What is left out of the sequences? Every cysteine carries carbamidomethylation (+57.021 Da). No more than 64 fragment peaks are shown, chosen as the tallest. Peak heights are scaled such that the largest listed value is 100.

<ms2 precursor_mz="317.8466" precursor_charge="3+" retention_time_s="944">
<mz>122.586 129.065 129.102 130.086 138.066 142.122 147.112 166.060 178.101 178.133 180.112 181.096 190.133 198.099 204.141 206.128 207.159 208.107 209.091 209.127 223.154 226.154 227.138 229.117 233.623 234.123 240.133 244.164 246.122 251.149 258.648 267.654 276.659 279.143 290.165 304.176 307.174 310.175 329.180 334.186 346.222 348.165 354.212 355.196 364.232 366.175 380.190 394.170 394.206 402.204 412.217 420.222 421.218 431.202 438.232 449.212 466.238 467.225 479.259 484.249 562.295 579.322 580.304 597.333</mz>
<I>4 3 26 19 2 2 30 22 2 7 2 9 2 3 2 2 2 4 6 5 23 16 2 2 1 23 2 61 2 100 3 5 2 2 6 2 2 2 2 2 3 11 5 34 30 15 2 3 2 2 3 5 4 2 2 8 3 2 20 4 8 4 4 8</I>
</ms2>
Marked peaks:
m/z 147.112: y1+
m/z 244.164: y2+
m/z 122.586: y2++
m/z 251.149: b2+
m/z 364.232: b3+
m/z 479.259: b4+
m/z 240.133: b4++
m/z 580.304: b5+
m/z 129.102: y1-H2O+
m/z 130.086: y1-NH3+
m/z 226.154: y2-H2O+
m/z 227.138: y2-NH3+
m/z 354.212: y3-H2O+
m/z 355.196: y3-NH3+
m/z 178.101: y3-NH3++
m/z 346.222: b3-H2O+
m/z 562.295: b5-H2O+
m/z 394.206: b7-H2O++
m/z 223.154: a2+
m/z 229.117: internal LD
m/z 366.175: internal HLD
m/z 467.225: internal HLDT
Putative peptide: IHLDTQPK, 99%
Theoretical neutral mass: 950.5185 Da
Bonds covered: 6 of 7
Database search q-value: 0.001
From protein: Dolichyl-diphosphooligosaccharide--protein glycosyltransferase subunit OST5 (OST5, Q92316)
Location: 20-27
Protein's organism: Saccharomyces cerevisiae
Neutral mass: 950.518 Da
Peptide ends: one end was not made by the enzyme
Stretches of unproven order: I1-H2

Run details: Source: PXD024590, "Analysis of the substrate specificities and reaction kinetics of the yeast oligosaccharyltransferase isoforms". The origin of the sample is Saccharomyces cerevisiae. The study compares the two isoforms of the yeast oligosaccharyltransferase complex, containing either Ost3p or Ost6p, purified from engineered strains that express only one isoform. Mass spectrometry of the purified complexes measured glycosylation site occupancy (after EndoH treatment) and site-specific glycan profiles on the complex glycoproteins Stt3p, Wbp1p and Ost1p. Kinetic assays with synthetic peptides and lipid-linked oligosaccharides were done separately by UPLC. Sample conditions: strain: BY4742 derivative; material: purified oligosaccharyltransferase complex; genotype: OST3 complex only (ost6 deletion, OST3 overexpression, OST4-1D4 tag); extract: tryptic peptides, EndoH deglycosylated. The digest was prepared with trypsin. Acquisition: HCD on Q Exactive.